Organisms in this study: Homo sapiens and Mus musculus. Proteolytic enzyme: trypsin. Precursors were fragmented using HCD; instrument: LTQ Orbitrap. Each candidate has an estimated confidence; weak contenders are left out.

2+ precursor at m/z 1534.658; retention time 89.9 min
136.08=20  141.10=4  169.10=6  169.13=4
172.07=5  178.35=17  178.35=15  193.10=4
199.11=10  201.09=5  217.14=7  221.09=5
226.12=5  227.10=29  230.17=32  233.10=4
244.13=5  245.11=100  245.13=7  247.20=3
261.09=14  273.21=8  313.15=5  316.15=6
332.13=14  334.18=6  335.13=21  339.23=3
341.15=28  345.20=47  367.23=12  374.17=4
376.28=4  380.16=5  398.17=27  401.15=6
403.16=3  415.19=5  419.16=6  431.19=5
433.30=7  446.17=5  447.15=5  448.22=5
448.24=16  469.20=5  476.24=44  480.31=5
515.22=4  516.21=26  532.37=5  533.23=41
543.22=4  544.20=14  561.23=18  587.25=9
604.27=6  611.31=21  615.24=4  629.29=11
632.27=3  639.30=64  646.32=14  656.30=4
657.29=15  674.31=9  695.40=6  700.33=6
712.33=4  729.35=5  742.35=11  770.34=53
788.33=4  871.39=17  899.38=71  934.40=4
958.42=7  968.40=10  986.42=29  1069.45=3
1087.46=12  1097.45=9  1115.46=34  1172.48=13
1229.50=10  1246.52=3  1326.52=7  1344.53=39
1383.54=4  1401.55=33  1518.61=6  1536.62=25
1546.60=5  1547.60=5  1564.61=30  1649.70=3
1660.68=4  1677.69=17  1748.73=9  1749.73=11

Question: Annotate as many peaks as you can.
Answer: 245.11 -> y2, 316.15 -> y3, 345.20 -> b1, 476.24 -> b2, 639.30 -> b3, 770.34 -> b4, 899.38 -> b5, 986.42 -> b6, 1115.46 -> b7, 1172.48 -> b8, 1229.50 -> b9, 1344.53 -> b10, 1401.55 -> b11, 1564.61 -> b12, 1677.69 -> b13, 1748.73 -> b14, 227.10 -> y2-H2O, 742.35 -> y7-H2O, 968.40 -> b6-H2O, 1097.45 -> b7-H2O, 1326.52 -> b10-H2O, 1383.54 -> b11-H2O, 1546.60 -> b12-H2O, 448.24 -> a2, 611.31 -> a3, 871.39 -> a5, 958.42 -> a6, 1087.46 -> a7, 1536.62 -> a12, 1649.70 -> a13, 141.10 -> int AP-CO, 169.10 -> int AP, 172.07 -> int NG, 193.10 -> int GY-CO, 201.09 -> int EA, 217.14 -> int LM-CO, 221.09 -> int GY, 233.10 -> int ME-CO, 245.13 -> int LM, 261.09 -> int ME, 332.13 -> int MEA, 334.18 -> int GYL, 335.13 -> int NGY, 341.15 -> int PEN, 374.17 -> int LME, 398.17 -> int PENG, 403.16 -> int MEAA, 448.22 -> int NGYL, 561.23 -> int PENGY, 674.31 -> int PENGYL, 136.08 -> Y immonium, 230.17 -> intact tag, 1547.60 -> b12-H2O M+1, 1749.73 -> b14 M+1

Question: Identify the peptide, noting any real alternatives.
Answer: [TMT6plex]-DMYMESEGGDGYLAPENGYLMEAAPE (confidence 0.99)

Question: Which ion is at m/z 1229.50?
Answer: Peak m/z 1229.50 -> b9: the first 9 residues (DMYMESEGG), charge 1+.